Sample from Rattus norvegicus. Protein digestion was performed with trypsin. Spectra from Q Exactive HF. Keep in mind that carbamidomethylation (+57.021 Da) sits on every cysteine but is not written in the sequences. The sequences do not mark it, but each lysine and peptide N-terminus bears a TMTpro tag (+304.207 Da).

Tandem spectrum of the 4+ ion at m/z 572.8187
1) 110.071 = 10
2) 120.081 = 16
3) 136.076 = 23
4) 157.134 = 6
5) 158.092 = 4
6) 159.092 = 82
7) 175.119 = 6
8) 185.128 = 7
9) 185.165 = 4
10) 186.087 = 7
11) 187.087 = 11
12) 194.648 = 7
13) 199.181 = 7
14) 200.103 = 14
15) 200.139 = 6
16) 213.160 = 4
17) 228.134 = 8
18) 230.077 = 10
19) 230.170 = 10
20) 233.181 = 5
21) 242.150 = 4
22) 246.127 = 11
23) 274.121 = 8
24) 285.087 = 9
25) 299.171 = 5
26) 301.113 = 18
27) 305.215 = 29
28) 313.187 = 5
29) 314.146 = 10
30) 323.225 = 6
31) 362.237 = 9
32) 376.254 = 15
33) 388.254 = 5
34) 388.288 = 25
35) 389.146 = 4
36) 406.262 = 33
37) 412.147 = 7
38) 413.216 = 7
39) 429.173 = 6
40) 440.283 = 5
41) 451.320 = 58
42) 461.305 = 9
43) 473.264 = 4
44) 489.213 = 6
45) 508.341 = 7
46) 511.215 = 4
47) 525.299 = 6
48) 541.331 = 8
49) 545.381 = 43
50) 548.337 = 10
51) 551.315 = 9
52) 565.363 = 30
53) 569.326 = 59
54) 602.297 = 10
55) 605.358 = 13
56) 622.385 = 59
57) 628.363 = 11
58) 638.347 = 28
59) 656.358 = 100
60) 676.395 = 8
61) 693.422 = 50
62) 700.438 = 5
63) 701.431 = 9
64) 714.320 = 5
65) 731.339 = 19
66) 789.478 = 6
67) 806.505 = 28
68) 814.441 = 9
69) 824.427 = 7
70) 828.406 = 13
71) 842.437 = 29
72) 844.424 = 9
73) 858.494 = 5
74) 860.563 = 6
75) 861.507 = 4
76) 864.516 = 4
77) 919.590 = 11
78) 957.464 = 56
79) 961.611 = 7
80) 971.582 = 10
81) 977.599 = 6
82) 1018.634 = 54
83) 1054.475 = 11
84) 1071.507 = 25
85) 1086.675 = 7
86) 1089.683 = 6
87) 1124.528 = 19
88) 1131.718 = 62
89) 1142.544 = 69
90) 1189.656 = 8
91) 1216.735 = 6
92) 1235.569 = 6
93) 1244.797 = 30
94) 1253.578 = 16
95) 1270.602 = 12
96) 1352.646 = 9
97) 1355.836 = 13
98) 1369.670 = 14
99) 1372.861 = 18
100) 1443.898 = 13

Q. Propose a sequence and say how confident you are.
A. TYSWDNAQVILAGNK (confident, 99%)

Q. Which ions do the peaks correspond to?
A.
y1 451.32
y2 565.36
y3 622.39
y4 693.42
y5 806.51
y6 919.59
b1 406.26
b2 569.33
b3 656.36
b4 842.44
b5 957.46
b6 1071.51
b7 1142.54
b8 1270.60
b9 1369.67
y2-NH3 548.34
y3-NH3 605.36
y4-NH3 676.40
y5-NH3 789.48
b2-H2O 551.32
b3-H2O 638.35
b4-H2O 824.43
b6-NH3 1054.48
b7-H2O 1124.53
b8-NH3 1253.58
b9-NH3 1352.65
a2 541.33
a3 628.36
a4 814.44
internal LA-CO 157.13
internal NA-CO 158.09
internal LA 185.13
internal VI-CO 185.17
internal NA 186.09
internal AQ 200.10
internal QV-CO 200.14
internal VI 213.16
internal QV 228.13
internal DN 230.08
internal LAG 242.15
internal SW 274.12
internal AQV 299.17
internal DNA 301.11
internal NAQ 314.15
internal SWD 389.15
internal NAQV 413.22
internal DNAQ 429.17
immonium Y 136.08
immonium W 159.09
intact tag 305.22

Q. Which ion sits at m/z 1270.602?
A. Peak at m/z 1270.602, assigned b8: the first 8 residues (TYSWDNAQ), charge 1+.

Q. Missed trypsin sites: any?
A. Missed sites: 0.